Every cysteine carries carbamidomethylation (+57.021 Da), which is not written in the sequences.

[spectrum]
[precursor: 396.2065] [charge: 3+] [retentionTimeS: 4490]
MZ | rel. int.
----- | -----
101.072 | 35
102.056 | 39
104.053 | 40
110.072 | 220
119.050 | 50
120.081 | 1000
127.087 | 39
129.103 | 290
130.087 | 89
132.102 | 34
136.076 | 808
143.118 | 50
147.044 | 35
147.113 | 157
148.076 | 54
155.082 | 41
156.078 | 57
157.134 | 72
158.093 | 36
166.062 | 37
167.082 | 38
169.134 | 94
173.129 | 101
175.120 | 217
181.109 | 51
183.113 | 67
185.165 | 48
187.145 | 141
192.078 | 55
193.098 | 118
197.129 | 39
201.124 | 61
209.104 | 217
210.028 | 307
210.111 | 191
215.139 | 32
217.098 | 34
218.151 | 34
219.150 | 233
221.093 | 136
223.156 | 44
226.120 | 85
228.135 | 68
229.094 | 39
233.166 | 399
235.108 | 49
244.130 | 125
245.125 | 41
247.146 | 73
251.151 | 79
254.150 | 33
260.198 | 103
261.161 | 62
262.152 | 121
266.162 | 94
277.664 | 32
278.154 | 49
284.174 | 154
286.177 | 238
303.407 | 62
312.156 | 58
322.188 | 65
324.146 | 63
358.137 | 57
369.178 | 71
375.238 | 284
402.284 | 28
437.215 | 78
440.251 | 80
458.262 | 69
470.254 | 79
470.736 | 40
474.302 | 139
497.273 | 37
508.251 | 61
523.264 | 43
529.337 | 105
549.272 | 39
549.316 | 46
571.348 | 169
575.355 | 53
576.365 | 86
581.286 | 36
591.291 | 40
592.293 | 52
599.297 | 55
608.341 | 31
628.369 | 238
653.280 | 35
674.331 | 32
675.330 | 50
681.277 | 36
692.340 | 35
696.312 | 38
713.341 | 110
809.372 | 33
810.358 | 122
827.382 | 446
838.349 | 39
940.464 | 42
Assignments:
102.056  E immonium
110.072  H immonium
120.081  F immonium
129.103  y1-H2O
130.087  y1-NH3
147.113  y1
219.150  a2
247.146  b2
266.162  y2-H2O
284.174  y2
358.137  internal-NNE
470.254  y3
470.736  y7^2
581.286  y4-H2O
599.297  y4
696.312  y5-NH3
713.341  y5
809.372  y6-H2O
810.358  y6-NH3
827.382  y6
940.464  y7
Sequence: VFINNEWHK (firm, 99%)
Modifications: none
Molecular formula: C56H79N15O14
Theoretical neutral mass: 1185.5931 Da
Error: +3.9 ppm
Explained intensity: 32%
Backbone bonds with an ion: 7 of 8
Measured neutral mass: 1185.598 Da

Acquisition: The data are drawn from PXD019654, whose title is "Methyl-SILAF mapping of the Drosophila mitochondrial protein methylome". Taxon: Drosophila melanogaster. Enzyme used for proteolysis: trypsin. The fragmentation method was HCD.